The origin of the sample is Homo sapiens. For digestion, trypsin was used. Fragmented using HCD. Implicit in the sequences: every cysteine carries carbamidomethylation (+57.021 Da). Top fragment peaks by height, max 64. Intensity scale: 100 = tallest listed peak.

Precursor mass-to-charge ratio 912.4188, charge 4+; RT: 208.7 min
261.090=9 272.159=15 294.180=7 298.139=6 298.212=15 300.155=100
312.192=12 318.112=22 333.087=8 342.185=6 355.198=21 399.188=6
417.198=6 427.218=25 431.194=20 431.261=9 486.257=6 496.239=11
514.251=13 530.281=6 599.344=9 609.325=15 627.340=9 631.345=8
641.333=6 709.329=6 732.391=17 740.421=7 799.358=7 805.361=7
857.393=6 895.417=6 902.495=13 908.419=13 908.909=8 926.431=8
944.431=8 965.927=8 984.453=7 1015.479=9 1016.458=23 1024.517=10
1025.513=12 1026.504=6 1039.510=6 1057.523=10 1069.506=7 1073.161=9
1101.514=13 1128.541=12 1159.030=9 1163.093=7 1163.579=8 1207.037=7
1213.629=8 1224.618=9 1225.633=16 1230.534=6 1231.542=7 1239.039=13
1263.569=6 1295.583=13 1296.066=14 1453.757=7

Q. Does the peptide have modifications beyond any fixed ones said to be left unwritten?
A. Yes, modified as follows: oxidation on M24.

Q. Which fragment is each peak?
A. 431.26 [y4] | 631.35 [y6] | 732.39 [y7] | 902.50 [y9] | 799.36 [y14(2+)] | 908.42 [y16(2+)] | 965.93 [y17(2+)] | 1016.46 [y18(2+)] | 1101.51 [y20(2+)] | 1159.03 [y21(2+)] | 1239.04 [y22(2+)] | 1295.58 [y23(2+)] | 300.16 [b3] | 431.19 [b4] | 641.33 [b6] | 857.39 [b8] | 944.43 [b9] | 1057.52 [b10] | 984.45 [y18-CH4SO(2+)] | 1069.51 [y20-CH4SO(2+)] | 1207.04 [y22-CH4SO(2+)] | 1230.53 [y22-NH3(2+)] | 926.43 [b9-H2O] | 1039.51 [b10-H2O] | 272.16 [a3] | 261.09 [int. EM] | 294.18 [int. PLT-H2O] | 312.19 [int. PLT] | 318.11 [int. GEM] | 333.09 [int. CDG] | 342.19 [int. MPL] | 417.20 [int. LTDS] | 427.22 [int. PLTD] | 514.25 [int. PLTDS] | 627.34 [int. PLTDSI]

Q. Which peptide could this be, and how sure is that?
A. IGEMPLTDSILCDGLTDAFHNCHM(ox)GITAENVAK 0.99

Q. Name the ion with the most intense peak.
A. The peak at m/z 300.155 belongs to b3, i.e. the first 3 residues (IGE), charge 1+.

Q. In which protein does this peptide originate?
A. Acetyl-CoA acetyltransferase, cytosolic (ACAT2, Q9BWD1), residues 137 to 169.